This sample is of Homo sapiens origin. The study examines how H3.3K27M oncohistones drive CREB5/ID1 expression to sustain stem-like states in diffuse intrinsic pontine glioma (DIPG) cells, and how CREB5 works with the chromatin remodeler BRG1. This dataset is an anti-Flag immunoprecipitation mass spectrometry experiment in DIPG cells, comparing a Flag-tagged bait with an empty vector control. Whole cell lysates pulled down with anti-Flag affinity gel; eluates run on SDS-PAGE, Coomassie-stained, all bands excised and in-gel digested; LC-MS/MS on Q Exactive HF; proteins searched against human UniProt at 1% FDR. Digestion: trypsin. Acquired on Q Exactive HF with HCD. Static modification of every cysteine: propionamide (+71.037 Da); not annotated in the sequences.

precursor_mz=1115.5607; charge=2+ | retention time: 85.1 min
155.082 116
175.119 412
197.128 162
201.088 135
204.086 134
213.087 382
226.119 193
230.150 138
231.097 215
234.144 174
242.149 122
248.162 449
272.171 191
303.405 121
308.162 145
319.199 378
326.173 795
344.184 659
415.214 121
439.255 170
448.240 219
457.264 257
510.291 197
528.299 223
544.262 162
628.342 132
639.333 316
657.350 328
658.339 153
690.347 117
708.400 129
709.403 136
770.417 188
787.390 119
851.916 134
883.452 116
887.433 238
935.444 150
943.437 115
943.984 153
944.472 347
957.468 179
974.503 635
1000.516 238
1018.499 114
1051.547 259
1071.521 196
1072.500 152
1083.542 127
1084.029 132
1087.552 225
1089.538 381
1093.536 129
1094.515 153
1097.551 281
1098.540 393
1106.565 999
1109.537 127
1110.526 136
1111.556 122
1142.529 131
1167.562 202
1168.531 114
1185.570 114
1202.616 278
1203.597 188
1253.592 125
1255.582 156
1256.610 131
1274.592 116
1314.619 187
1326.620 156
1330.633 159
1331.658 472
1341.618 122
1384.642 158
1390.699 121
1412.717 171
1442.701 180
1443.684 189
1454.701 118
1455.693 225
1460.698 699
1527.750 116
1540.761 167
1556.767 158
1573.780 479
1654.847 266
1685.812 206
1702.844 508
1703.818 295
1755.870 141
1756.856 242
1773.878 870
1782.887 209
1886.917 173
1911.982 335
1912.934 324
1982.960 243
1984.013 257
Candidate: ETLIAEIEELDRQNQEATK
Estimated probability: 0.99
Error: -2.5 ppm
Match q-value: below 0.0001
Source protein: Thyroid receptor-interacting protein 11 (TRIP11, Q15643)
Measured neutral mass: 2229.107 Da
Residues whose order the peaks leave open: E1-T2, T18-K19
Fragment ions: [(248.162, "y2 +TK"), (319.199, "y3 +A"), (448.240, "y4 +E"), (690.347, "y6 +NQ"), (974.503, "y8 +RQ"), (1089.538, "y9 +D"), (1202.616, "y10 +L"), (1331.658, "y11 +E"), (1460.698, "y12 +E"), (1573.780, "y13 +I"), (787.390, "y13 2+"), (1702.844, "y14 +E"), (851.916, "y14 2+"), (1773.878, "y15 +A"), (887.433, "y15 2+"), (1886.917, "y16 +I"), (943.984, "y16 2+"), (1000.516, "y17 2+ +L"), (231.097, "b2 +ET"), (344.184, "b3 +L"), (457.264, "b4 +I"), (528.299, "b5 +A"), (657.350, "b6 +E"), (770.417, "b7 +I"), (1256.610, "b11"), (1412.717, "b12 +R"), (1540.761, "b13 +Q"), (1654.847, "b14 +N"), (1782.887, "b15 +Q"), (1982.960, "b17 +EA"), (230.150, "y2-H2O"), (957.468, "y8-NH3"), (1071.521, "y9-H2O"), (1072.500, "y9-NH3"), (1185.570, "y10-NH3"), (1314.619, "y11-NH3"), (1442.701, "y12-H2O"), (1443.684, "y12-NH3"), (1556.767, "y13-NH3"), (1685.812, "y14-NH3"), (1755.870, "y15-H2O"), (1756.856, "y15-NH3"), (213.087, "b2-H2O"), (326.173, "b3-H2O"), (439.255, "b4-H2O"), (510.291, "b5-H2O"), (639.333, "b6-H2O"), (1106.565, "p-H2O 2+"), (201.088, "AE internal")]